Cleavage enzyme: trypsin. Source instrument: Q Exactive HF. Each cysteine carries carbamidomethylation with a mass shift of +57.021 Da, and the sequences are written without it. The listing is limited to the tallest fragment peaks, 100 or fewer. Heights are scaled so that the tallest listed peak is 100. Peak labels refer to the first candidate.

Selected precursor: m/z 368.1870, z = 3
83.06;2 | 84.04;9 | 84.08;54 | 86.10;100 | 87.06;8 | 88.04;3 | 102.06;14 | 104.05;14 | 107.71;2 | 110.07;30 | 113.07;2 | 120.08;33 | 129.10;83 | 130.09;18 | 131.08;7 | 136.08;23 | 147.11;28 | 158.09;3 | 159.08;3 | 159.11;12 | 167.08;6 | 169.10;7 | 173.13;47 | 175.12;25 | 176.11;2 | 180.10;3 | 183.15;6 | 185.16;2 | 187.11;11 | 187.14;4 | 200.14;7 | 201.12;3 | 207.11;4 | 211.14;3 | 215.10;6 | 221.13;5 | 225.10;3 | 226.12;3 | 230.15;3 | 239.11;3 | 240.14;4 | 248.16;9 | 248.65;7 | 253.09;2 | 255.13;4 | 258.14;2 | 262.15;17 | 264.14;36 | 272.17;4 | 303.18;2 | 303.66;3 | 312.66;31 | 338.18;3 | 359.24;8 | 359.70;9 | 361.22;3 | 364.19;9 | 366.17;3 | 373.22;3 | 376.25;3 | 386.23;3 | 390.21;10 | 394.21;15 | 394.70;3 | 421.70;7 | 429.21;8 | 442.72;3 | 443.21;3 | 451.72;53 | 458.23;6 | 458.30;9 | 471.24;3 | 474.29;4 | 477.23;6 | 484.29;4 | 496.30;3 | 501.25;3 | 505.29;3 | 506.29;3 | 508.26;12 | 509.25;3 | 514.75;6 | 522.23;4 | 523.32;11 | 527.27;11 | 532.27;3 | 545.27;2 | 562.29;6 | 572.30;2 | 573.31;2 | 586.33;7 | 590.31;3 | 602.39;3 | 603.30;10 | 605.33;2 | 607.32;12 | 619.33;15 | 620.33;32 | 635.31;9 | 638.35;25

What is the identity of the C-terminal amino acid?
The residue is arginine (R).

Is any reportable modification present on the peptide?
No, none to report.

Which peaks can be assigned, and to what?
175.12: y1 | 272.17: y2 | 373.22: y3 | 394.21: y6++ | 451.72: y7++ | 508.26: y8++ | 201.12: b2 | 158.09: y1-NH3 | 442.72: y7-H2O++ | 443.21: y7-NH3++ | 173.13: a2 | 84.04: immonium E-H2O | 86.10: immonium L/I | 88.04: immonium D | 102.06: immonium E

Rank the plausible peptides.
{"SLDREETPR": 0.98}

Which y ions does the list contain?
y1, y2, y3, y6, y7 and y8.

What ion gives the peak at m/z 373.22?
m/z 373.22, ion y3, the last 3 residues (TPR), charge 1+.

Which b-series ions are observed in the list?
b2.